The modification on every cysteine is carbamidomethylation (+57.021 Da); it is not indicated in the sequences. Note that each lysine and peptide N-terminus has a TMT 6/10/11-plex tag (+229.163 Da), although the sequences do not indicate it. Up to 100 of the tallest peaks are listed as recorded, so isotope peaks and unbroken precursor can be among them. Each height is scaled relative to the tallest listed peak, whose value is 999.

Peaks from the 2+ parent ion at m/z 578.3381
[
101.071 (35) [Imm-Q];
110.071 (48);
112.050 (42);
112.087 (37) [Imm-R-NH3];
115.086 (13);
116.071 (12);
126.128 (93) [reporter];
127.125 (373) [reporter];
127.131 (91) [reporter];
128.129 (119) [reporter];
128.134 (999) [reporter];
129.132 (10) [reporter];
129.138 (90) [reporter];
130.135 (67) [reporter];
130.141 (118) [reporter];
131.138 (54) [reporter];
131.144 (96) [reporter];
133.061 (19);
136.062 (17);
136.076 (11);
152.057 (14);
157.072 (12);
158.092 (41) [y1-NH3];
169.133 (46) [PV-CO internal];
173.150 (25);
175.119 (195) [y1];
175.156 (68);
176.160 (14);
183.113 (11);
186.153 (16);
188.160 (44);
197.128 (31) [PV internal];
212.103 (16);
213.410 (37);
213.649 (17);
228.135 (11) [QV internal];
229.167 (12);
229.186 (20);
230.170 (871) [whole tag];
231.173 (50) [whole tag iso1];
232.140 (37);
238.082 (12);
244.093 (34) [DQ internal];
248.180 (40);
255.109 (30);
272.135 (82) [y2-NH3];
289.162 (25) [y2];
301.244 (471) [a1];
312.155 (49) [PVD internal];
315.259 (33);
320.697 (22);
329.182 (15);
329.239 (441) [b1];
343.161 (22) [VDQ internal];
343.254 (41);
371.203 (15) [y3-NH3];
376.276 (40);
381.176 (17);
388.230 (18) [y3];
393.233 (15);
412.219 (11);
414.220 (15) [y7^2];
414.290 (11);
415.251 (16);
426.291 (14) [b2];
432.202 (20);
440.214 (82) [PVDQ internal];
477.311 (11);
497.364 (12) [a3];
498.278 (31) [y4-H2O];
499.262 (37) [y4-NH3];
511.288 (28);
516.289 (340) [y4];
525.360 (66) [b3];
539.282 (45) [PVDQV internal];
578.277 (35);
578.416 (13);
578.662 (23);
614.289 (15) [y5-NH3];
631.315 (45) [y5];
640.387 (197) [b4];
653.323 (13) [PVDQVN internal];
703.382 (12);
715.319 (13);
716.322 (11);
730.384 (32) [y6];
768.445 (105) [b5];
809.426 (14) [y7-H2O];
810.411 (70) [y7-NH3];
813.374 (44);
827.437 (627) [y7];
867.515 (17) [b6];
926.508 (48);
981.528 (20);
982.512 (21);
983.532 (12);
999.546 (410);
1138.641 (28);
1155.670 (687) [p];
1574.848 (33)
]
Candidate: VPVDQVNR
Posterior probability: 0.99
Modified residues: only the fixed ones; Error: +0.5 ppm; Share of listed intensity explained: 82%; Bond coverage: 7 of 7; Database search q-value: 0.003; Precursor neutral mass: 1154.662 Da

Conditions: organism=Homo sapiens. Sample details: material: esophageal biopsy; multiplexed: Barrett's esophagus, paired adjacent normal and non-Barrett's control biopsies. Digestion: trypsin. Measured on Q Exactive HF-X. Fragment m/z values are singly charged equivalents where a charge could be assigned, and as recorded otherwise.